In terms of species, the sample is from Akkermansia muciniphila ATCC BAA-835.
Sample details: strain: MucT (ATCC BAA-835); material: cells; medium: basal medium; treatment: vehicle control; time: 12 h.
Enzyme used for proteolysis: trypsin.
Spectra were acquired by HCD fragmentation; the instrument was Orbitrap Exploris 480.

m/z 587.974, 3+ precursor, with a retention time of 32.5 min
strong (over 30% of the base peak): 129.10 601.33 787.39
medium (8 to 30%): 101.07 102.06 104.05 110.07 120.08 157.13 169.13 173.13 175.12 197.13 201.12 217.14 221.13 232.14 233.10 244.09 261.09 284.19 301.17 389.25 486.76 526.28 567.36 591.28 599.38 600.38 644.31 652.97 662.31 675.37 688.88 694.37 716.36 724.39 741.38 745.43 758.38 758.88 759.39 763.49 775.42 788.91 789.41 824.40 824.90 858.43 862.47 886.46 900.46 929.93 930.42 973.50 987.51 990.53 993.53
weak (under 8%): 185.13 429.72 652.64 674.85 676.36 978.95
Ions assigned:
* 175.12 = y1 +R
* 389.25 = y3 +TI
* 601.33 = y5 +PD
* 301.17 = y5++
* 716.36 = y6 +D
* 787.39 = y7 +A
* 886.46 = y8 +V
* 987.51 = y9 +T
* 591.28 = b5
* 662.31 = b6 +A
* 644.31 = b6-H2O
* 858.43 = b8-H2O
* 221.13 = a2
* 101.07 = immonium Q
* 120.08 = immonium F
Plausible peptides: {"TFDQVAITVADPDTIR": 0.99}
Theoretical neutral mass: 1760.8945 Da | Share of listed intensity explained: 34% | Cleavages seen: 9 of 15 | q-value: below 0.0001 | Precursor neutral mass: 1760.900 Da